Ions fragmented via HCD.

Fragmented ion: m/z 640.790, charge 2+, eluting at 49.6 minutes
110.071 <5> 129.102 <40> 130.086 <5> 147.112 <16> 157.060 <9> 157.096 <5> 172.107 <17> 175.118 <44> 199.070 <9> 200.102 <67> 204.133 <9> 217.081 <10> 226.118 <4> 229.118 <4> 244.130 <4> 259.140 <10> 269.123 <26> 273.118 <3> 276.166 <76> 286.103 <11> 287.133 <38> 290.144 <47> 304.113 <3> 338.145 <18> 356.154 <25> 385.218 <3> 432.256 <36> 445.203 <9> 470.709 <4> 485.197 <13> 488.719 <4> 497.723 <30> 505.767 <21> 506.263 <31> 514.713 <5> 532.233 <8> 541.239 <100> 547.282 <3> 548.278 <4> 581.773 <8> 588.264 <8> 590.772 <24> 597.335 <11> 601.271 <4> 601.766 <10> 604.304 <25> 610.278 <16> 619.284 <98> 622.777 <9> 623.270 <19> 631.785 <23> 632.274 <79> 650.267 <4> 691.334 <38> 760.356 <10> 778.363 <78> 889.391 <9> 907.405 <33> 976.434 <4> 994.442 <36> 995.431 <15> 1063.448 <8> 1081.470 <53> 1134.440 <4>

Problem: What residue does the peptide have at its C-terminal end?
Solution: The residue is lysine (K).

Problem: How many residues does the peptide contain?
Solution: The peptide has 12 residues.

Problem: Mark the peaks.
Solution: 147.112 y1+, 432.256 y3+, 547.282 y4+, 604.304 y5+, 691.334 y6+, 778.363 y7+, 907.405 y8+, 994.442 y9+, 497.723 y9++, 1081.470 y10+, 541.239 y10++, 590.772 y11++, 200.102 b2+, 287.133 b3+, 129.102 y1-H2O+, 130.086 y1-NH3+, 760.356 y7-H2O+, 889.391 y8-H2O+, 445.203 y8-H2O++, 976.434 y9-H2O+, 488.719 y9-H2O++, 532.233 y10-H2O++, 581.773 y11-H2O++, 269.123 b3-H2O+, 356.154 b4-H2O+, 485.197 b5-H2O+, 172.107 a2+, 259.140 a3+, 631.785 p-H2O++, 632.274 p-NH3++, 199.070 internal SE-H2O, 217.081 internal SE, 286.103 internal SSE-H2O, 304.113 internal SSE

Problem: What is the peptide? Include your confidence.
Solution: (+43.01)-GVSSESSGDREK
Match confidence: secure, 99%

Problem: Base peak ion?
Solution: m/z 541.239 corresponds to y10++, i.e. the last 10 residues (SSESSGDREK), charge 2+.